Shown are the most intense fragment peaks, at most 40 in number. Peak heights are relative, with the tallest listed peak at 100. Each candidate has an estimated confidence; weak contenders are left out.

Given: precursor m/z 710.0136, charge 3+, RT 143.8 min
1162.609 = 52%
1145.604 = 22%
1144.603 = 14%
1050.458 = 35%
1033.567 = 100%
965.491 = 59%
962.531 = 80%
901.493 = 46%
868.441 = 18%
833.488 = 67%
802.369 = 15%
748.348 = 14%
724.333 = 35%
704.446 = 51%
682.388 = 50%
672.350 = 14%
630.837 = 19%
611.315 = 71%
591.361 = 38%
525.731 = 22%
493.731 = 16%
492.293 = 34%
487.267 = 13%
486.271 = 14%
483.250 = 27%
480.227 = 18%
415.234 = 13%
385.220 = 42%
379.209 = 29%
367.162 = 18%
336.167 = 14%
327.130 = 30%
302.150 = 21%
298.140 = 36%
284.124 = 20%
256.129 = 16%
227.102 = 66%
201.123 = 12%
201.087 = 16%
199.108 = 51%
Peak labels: 480.227 is y(3), 483.250 is y(8)++, 487.267 is y(4)-CH4SO, 525.731 is b(9)++, 724.333 is b(6), 868.441 is y(7), 901.493 is y(8)-CH4SO, 965.491 is y(8), 1050.458 is b(9)
Top hit: M[+15.9949]GVKEYPNDIPGFLAWM[+15.9949]K (0.90)
Modified residues: oxidation on M1 and oxidation on M17; Chemical formula: C98H146N22O27S2; Bonds covered: 5 of 17; Protein's organism: Chlorobaculum tepidum; Measured neutral mass: 2127.019 Da

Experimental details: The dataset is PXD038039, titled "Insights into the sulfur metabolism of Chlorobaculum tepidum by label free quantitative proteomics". Biological source: Chlorobaculum tepidum TLS. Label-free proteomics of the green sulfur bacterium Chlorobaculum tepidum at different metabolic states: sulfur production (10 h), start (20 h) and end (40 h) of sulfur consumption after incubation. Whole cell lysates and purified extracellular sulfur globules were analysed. Sample details: material: whole cell lysate; time: 40 hours post incubation. The peptides result from digestion with trypsin. Ions fragmented via HCD.